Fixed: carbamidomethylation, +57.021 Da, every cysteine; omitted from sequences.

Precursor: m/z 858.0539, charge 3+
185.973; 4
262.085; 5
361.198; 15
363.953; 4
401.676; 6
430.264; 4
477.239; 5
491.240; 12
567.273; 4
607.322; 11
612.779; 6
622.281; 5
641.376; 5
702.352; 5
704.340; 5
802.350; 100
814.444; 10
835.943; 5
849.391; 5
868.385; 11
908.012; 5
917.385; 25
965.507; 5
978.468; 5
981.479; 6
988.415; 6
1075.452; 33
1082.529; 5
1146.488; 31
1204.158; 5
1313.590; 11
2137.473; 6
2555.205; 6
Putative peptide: [Carbamyl]-SHTVSAQGGITCAIASADPNDDWR
Reliability: 0.30
Assignments: 361.198 (y2), 802.350 (y6), 401.676 (y6(2+)), 917.385 (y7), 988.415 (y8), 1075.452 (y9), 1146.488 (y10), 868.385 (b9), 981.479 (b10), 491.240 (b10(2+)), 1082.529 (b11), 1313.590 (b13), 612.779 (b12-H2O(2+)), 262.085 (int TC)

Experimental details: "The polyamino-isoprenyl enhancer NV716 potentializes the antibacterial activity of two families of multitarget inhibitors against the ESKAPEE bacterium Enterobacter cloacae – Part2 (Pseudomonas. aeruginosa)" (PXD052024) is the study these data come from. The sample comes from Pseudomonas aeruginosa BWHPSA046. The sample: strain: PAO1; material: total cell lysate; extract: streptavidin enrichment of desthiobiotin-clicked proteins. Cleavage enzyme: trypsin. Analysis was carried out on Q Exactive Plus. Charge deconvolution was applied to those fragments whose charge was readable.